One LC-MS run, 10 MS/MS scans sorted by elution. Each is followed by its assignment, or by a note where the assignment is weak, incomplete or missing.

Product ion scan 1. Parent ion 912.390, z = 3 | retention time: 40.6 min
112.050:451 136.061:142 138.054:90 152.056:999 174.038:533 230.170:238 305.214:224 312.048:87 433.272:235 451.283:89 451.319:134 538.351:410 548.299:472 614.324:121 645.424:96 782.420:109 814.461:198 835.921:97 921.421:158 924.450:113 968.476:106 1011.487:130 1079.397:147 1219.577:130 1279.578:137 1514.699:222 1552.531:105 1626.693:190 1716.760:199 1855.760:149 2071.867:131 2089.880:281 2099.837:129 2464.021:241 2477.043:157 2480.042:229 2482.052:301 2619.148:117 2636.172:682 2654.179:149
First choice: (+304.21)-QN(+0.98)GS(+79.97)NDSDRYSDNDEDSK(+304.21)
Assignment confidence: medium, 80%
Close rivals: none of these [very low, 20%]
Ion assignments:
112.050 451 n/a
136.061 142 n/a
138.054 90 n/a
152.056 999 n/a
174.038 533 n/a
230.170 238 n/a
305.214 224 whole tag
312.048 87 n/a
433.272 235 b1
451.283 89 n/a
451.319 134 y1
538.351 410 y2
548.299 472 b2
614.324 121 n/a
645.424 96 n/a
782.420 109 y4
814.461 198 n/a
835.921 97 n/a
921.421 158 n/a
924.450 113 n/a
968.476 106 n/a
1011.487 130 y6
1079.397 147 n/a
1219.577 130 n/a
1279.578 137 n/a
1514.699 222 y10-H2O
1552.531 105 n/a
1626.693 190 b12-H3PO4
1716.760 199 y12-H2O
1855.760 149 b14-H3PO4
2071.867 131 n/a
2089.880 281 y16-H3PO4
2099.837 129 b16-H3PO4
2464.021 241 n/a
2477.043 157 n/a
2480.042 229 n/a
2482.052 301 n/a
2619.148 117 n/a
2636.172 682 n/a
2654.179 149 n/a

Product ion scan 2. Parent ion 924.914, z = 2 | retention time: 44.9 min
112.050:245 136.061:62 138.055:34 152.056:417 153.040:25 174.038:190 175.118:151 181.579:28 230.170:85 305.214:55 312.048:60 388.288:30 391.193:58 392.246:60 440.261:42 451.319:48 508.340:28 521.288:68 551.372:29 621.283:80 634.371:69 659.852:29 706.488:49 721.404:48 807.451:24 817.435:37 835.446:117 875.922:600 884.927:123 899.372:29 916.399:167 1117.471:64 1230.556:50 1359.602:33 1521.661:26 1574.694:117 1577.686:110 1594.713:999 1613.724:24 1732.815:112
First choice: (+304.21)-SELSNPS(+79.97)ETESER
Assignment confidence: high, 98%
Modified residues: a TMTpro tag on the N-terminus and phosphorylation on S7
Monoisotopic mass: 1847.8111 Da
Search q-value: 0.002
Ion assignments:
112.050 245 n/a
136.061 62 n/a
138.055 34 n/a
152.056 417 n/a
153.040 25 n/a
174.038 190 n/a
175.118 151 y1
181.579 28 n/a
230.170 85 n/a
305.214 55 whole tag
312.048 60 n/a
388.288 30 n/a
391.193 58 y3
392.246 60 b1
440.261 42 n/a
451.319 48 n/a
508.340 28 n/a
521.288 68 b2
551.372 29 n/a
621.283 80 y5
634.371 69 b3
659.852 29 n/a
706.488 49 n/a
721.404 48 b4
807.451 24 a5
817.435 37 b5-H2O
835.446 117 b5
875.922 600 prec-H3PO4²⁺
884.927 123 n/a
899.372 29 n/a
916.399 167 prec-NH3²⁺
1117.471 64 y10-H3PO4
1230.556 50 y11-H3PO4
1359.602 33 y12-H3PO4
1521.661 26 n/a
1574.694 117 n/a
1577.686 110 n/a
1594.713 999 n/a
1613.724 24 n/a
1732.815 112 n/a

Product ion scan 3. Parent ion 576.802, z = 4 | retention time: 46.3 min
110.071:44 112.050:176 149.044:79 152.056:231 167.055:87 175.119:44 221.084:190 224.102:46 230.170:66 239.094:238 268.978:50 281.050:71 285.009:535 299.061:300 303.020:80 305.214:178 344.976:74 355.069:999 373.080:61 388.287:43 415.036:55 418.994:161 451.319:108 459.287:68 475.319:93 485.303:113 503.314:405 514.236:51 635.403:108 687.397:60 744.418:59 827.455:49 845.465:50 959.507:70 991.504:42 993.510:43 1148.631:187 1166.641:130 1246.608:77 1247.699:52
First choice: (+304.21)-PTPSGTNVGSSGRS(+79.97)PSK(+304.21)
Assignment confidence: medium, 65%
Close rivals: (+304.21)-PTPSGTNVGSS(+79.97)GRSPSK(+304.21) [very low, 15%]; (+304.21)-PTPSGTNVGS(+79.97)SGRSPSK(+304.21) [very low, 15%]
The doubt is over which residue is modified.
Ion assignments (top candidate):
110.071 44 n/a
112.050 176 n/a
149.044 79 n/a
152.056 231 n/a
167.055 87 n/a
175.119 44 n/a
221.084 190 n/a
224.102 46 n/a
230.170 66 n/a
239.094 238 n/a
268.978 50 n/a
281.050 71 n/a
285.009 535 n/a
299.061 300 n/a
303.020 80 n/a
305.214 178 whole tag
344.976 74 n/a
355.069 999 n/a
373.080 61 n/a
388.287 43 n/a
415.036 55 n/a
418.994 161 n/a
451.319 108 y1
459.287 68 n/a
475.319 93 a2
485.303 113 b2-H2O
503.314 405 b2
514.236 51 n/a
635.403 108 y3
687.397 60 b4
744.418 59 b5
827.455 49 b6-H2O
845.465 50 b6
959.507 70 b7
991.504 42 n/a
993.510 43 n/a
1148.631 187 y9-H3PO4
1166.641 130 n/a
1246.608 77 y9
1247.699 52 y10-H3PO4

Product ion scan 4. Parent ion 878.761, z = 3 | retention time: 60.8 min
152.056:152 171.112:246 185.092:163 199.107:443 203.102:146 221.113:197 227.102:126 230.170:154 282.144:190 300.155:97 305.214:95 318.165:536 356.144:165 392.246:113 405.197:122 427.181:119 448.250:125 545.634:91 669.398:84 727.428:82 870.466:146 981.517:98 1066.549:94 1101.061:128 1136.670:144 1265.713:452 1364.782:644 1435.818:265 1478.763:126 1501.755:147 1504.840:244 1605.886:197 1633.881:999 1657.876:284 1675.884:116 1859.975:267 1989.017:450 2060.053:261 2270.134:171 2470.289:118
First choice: (+304.21)-SS(+79.97)PK(+304.21)EEVASEPEEAASPTT
Assignment confidence: very low, 30%
Close rivals: (+304.21)-SSPK(+304.21)EEVAS(+79.97)EPEEAASPTT [very low, 25%]; none of these [low, 45%]
The doubt is over which residue is modified.
Ion assignments (top candidate):
152.056 152 n/a
171.112 246 n/a
185.092 163 n/a
199.107 443 n/a
203.102 146 y2-H2O
221.113 197 y2
227.102 126 n/a
230.170 154 n/a
282.144 190 n/a
300.155 97 y3-H2O
305.214 95 whole tag
318.165 536 y3
356.144 165 n/a
392.246 113 b1
405.197 122 y4
427.181 119 n/a
448.250 125 n/a
545.634 91 n/a
669.398 84 n/a
727.428 82 n/a
870.466 146 n/a
981.517 98 n/a
1066.549 94 b15-H3PO4²⁺
1101.061 128 n/a
1136.670 144 n/a
1265.713 452 n/a
1364.782 644 n/a
1435.818 265 n/a
1478.763 126 n/a
1501.755 147 n/a
1504.840 244 n/a
1605.886 197 n/a
1633.881 999 n/a
1657.876 284 n/a
1675.884 116 n/a
1859.975 267 n/a
1989.017 450 n/a
2060.053 261 n/a
2270.134 171 n/a
2470.289 118 n/a

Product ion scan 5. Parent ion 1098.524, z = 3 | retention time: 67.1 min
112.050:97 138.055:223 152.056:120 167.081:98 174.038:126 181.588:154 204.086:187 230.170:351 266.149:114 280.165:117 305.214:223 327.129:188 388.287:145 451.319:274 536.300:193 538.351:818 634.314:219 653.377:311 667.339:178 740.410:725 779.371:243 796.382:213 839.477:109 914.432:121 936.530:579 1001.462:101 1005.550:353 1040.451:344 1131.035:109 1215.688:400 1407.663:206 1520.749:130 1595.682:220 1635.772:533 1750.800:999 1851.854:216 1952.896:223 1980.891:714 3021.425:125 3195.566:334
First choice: (+304.21)-TEEDRENTQIDDTEPLSPVS(+79.97)N(+0.98)SK(+304.21)
Assignment confidence: fairly high, 90%
Modified residues: a TMTpro tag on the N-terminus, phosphorylation on S20, deamidation on N21 and a TMTpro tag on K23
Monoisotopic mass: 3292.5481 Da
Ion assignments:
112.050 97 n/a
138.055 223 n/a
152.056 120 n/a
167.081 98 n/a
174.038 126 n/a
181.588 154 n/a
204.086 187 n/a
230.170 351 n/a
266.149 114 n/a
280.165 117 n/a
305.214 223 whole tag
327.129 188 n/a
388.287 145 n/a
451.319 274 y1
536.300 193 n/a
538.351 818 y2
634.314 219 n/a
653.377 311 y3
667.339 178 n/a
740.410 725 n/a
779.371 243 b4
796.382 213 n/a
839.477 109 n/a
914.432 121 n/a
936.530 579 n/a
1001.462 101 n/a
1005.550 353 y7-H3PO4
1040.451 344 n/a
1131.035 109 n/a
1215.688 400 y9-H3PO4
1407.663 206 b9
1520.749 130 b10
1595.682 220 n/a
1635.772 533 b11
1750.800 999 b12
1851.854 216 b13
1952.896 223 a14
1980.891 714 b14
3021.425 125 n/a
3195.566 334 n/a

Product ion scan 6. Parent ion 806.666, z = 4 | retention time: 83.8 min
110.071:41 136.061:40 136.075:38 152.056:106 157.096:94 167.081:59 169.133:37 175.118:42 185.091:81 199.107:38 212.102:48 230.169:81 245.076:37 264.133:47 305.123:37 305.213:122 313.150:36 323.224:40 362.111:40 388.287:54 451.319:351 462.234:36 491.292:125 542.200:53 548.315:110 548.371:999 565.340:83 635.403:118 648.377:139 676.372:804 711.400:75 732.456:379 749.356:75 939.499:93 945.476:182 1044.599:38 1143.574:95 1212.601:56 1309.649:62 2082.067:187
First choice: (+304.21)-WGQPPS(+79.97)PTPVPRPPDADPNTPSPK(+304.21)
Assignment confidence: medium, 70%
Close rivals: (+304.21)-WGQPPSPT(+79.97)PVPRPPDADPNTPSPK(+304.21) [very low, 20%]
The doubt is over which residue is modified.
Ion assignments (top candidate):
110.071 41 n/a
136.061 40 n/a
136.075 38 n/a
152.056 106 n/a
157.096 94 int(PS-CO)
167.081 59 int(PS-H2O)
169.133 37 n/a
175.118 42 n/a
185.091 81 int(PS)
199.107 38 int(PT)
212.102 48 int(PN)
230.169 81 n/a
245.076 37 n/a
264.133 47 n/a
305.123 37 n/a
305.213 122 whole tag
313.150 36 int(PNT)
323.224 40 n/a
362.111 40 int(PPS(+79.97))
388.287 54 n/a
451.319 351 y1
462.234 36 n/a
491.292 125 b1
542.200 53 n/a
548.315 110 b2
548.371 999 y2
565.340 83 n/a
635.403 118 y3
648.377 139 a3
676.372 804 b3
711.400 75 n/a
732.456 379 y4
749.356 75 n/a
939.499 93 b6-H3PO4
945.476 182 n/a
1044.599 38 y7
1143.574 95 n/a
1212.601 56 n/a
1309.649 62 n/a
2082.067 187 b17-H3PO4

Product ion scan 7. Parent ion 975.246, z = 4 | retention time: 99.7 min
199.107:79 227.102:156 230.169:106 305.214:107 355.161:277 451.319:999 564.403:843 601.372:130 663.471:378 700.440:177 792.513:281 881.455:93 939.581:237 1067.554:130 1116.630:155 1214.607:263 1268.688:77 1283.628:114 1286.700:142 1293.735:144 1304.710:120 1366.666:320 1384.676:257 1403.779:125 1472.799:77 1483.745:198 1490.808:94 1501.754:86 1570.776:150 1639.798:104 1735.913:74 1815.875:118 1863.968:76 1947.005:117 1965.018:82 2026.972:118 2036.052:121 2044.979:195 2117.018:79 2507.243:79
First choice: (+304.21)-RC(+47.98)SVTSVESTVSSGTQTAIQDDPEQFEVIK(+304.21)
Assignment confidence: very low, 35%
Close rivals: none of these [medium, 65%]
Ion assignments:
199.107 79 int(PE-CO)
227.102 156 int(PE)
230.169 106 n/a
305.214 107 whole tag
355.161 277 int(PEQ)
451.319 999 y1
564.403 843 y2
601.372 130 n/a
663.471 378 y3
700.440 177 n/a
792.513 281 y4
881.455 93 n/a
939.581 237 y5
1067.554 130 b7-H2O
1116.630 155 n/a
1214.607 263 b8
1268.688 77 n/a
1283.628 114 b9-H2O
1286.700 142 n/a
1293.735 144 y8
1304.710 120 n/a
1366.666 320 n/a
1384.676 257 b10-H2O
1403.779 125 n/a
1472.799 77 n/a
1483.745 198 b11-H2O
1490.808 94 n/a
1501.754 86 b11
1570.776 150 b12-H2O
1639.798 104 n/a
1735.913 74 n/a
1815.875 118 b15-H2O
1863.968 76 n/a
1947.005 117 n/a
1965.018 82 n/a
2026.972 118 n/a
2036.052 121 n/a
2044.979 195 b17-H2O
2117.018 79 n/a
2507.243 79 n/a

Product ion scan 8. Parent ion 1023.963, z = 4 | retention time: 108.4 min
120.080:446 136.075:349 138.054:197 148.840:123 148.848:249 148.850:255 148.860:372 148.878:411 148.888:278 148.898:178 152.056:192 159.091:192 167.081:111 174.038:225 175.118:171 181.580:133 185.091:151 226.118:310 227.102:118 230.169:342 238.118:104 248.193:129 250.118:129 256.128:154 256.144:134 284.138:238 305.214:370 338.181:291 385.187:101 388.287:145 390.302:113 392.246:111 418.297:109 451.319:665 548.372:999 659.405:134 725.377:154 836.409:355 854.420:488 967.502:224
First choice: (+304.21)-SEGFELY(+79.97)NNSAQN(+0.98)GSPESPQMPWTEYSEPK(+304.21)
Assignment confidence: very low, 35%
Close rivals: (+304.21)-SEGFELY(+79.97)NN(+0.98)SAQNGSPESPQMPWTEYSEPK(+304.21) [very low, 5%]; (+304.21)-SEGFELY(+79.97)N(+0.98)NSAQNGSPESPQMPWTEYSEPK(+304.21) [very low, 5%]; none of these [low, 55%]
Ion assignments (top candidate):
120.080 446 imm. F
136.075 349 imm. Y
138.054 197 n/a
148.840 123 n/a
148.848 249 n/a
148.850 255 n/a
148.860 372 n/a
148.878 411 n/a
148.888 278 n/a
148.898 178 n/a
152.056 192 n/a
159.091 192 imm. W
167.081 111 int(SP-H2O)
174.038 225 n/a
175.118 171 n/a
181.580 133 n/a
185.091 151 int(SP)
226.118 310 int(PQ)
227.102 118 int(PE)
230.169 342 n/a
238.118 104 n/a
248.193 129 n/a
250.118 129 n/a
256.128 154 n/a
256.144 134 int(PW-CO)
284.138 238 int(PW)
305.214 370 whole tag
338.181 291 n/a
385.187 101 int(PWT)
388.287 145 n/a
390.302 113 n/a
392.246 111 b1
418.297 109 n/a
451.319 665 y1
548.372 999 y2
659.405 134 y3-H2O
725.377 154 b4
836.409 355 b5-H2O
854.420 488 b5
967.502 224 b6

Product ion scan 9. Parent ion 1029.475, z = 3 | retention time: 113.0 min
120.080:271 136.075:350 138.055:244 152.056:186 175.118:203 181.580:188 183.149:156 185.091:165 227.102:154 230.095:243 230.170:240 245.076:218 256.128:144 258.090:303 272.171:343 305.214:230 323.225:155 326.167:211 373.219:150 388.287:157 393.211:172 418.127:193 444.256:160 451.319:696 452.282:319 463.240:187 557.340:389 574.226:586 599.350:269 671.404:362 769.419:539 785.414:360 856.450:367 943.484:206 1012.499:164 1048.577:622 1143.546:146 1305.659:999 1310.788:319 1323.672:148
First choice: (+304.21)-FFGEASSMTEGYAPC(+57.02)PLS(+79.97)PDLATPR isolated at M+1
Assignment confidence: high, 99%
Modified residues: a TMTpro tag on the N-terminus, carbamidomethylation on C15 and phosphorylation on S18
Monoisotopic mass: 3084.3935 Da
Ion assignments:
120.080 271 imm. F
136.075 350 imm. Y
138.055 244 n/a
152.056 186 n/a
175.118 203 y1
181.580 188 n/a
183.149 156 n/a
185.091 165 n/a
227.102 154 n/a
230.095 243 int(PC(+57.02)-CO)
230.170 240 n/a
245.076 218 n/a
256.128 144 n/a
258.090 303 int(PC(+57.02))
272.171 343 y2
305.214 230 whole tag
323.225 155 n/a
326.167 211 n/a
373.219 150 y3
388.287 157 n/a
393.211 172 n/a
418.127 193 n/a
444.256 160 y4
451.319 696 n/a
452.282 319 b1
463.240 187 n/a
557.340 389 y5
574.226 586 n/a
599.350 269 b2
671.404 362 n/a
769.419 539 y7
785.414 360 b4
856.450 367 b5
943.484 206 b6
1012.499 164 b7-H2O
1048.577 622 y10-H3PO4
1143.546 146 b8-H2O
1305.659 999 y12-H3PO4
1310.788 319 n/a
1323.672 148 n/a

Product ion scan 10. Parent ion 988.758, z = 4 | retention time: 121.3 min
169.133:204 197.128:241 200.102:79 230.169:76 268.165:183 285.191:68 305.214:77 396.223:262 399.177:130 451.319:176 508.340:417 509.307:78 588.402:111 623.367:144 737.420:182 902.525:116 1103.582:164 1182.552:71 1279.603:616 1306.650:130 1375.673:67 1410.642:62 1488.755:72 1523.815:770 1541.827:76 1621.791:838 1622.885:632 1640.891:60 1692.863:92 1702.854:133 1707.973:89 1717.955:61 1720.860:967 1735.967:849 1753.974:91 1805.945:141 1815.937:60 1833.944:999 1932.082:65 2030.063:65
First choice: (+304.21)-SGES(+79.97)K(+304.21)ESLDVIPVAQLLSMPSDQDNN(+0.98)GK(+304.21)
Assignment confidence: fairly high, 90%
Modified residues: a TMTpro tag on the N-terminus, phosphorylation on S4, a TMTpro tag on K5, deamidation on N26 and a TMTpro tag on K28
Monoisotopic mass: 3951.0006 Da
Ion assignments:
169.133 204 int(PV-CO)
197.128 241 int(PV)
200.102 79 int(AQ)
230.169 76 n/a
268.165 183 int(PVA)
285.191 68 n/a
305.214 77 whole tag
396.223 262 int(PVAQ)
399.177 130 n/a
451.319 176 y1
508.340 417 y2
509.307 78 int(PVAQL)
588.402 111 n/a
623.367 144 y3
737.420 182 n/a
902.525 116 n/a
1103.582 164 n/a
1182.552 71 y8
1279.603 616 y9
1306.650 130 b6
1375.673 67 b7-H2O
1410.642 62 y10
1488.755 72 b8-H2O
1523.815 770 b9-H3PO4
1541.827 76 n/a
1621.791 838 b9
1622.885 632 b10-H3PO4
1640.891 60 n/a
1692.863 92 a10
1702.854 133 b10-H2O
1707.973 89 n/a
1717.955 61 n/a
1720.860 967 b10
1735.967 849 b11-H3PO4
1753.974 91 n/a
1805.945 141 a11
1815.937 60 b11-H2O
1833.944 999 b11
1932.082 65 b13-H3PO4
2030.063 65 b13

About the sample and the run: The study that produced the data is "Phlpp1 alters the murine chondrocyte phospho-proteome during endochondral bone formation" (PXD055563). The sample is from Mus musculus. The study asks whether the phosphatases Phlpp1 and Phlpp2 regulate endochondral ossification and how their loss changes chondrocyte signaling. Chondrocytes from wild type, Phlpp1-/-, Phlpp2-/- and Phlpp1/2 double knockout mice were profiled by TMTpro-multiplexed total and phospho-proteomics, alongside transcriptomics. Conditions of this sample: material: chondrocytes; extract: phosphopeptide enriched (Fe-NTA); fraction: 01. Digestion was done with trypsin. The data come from Orbitrap Fusion Lumos.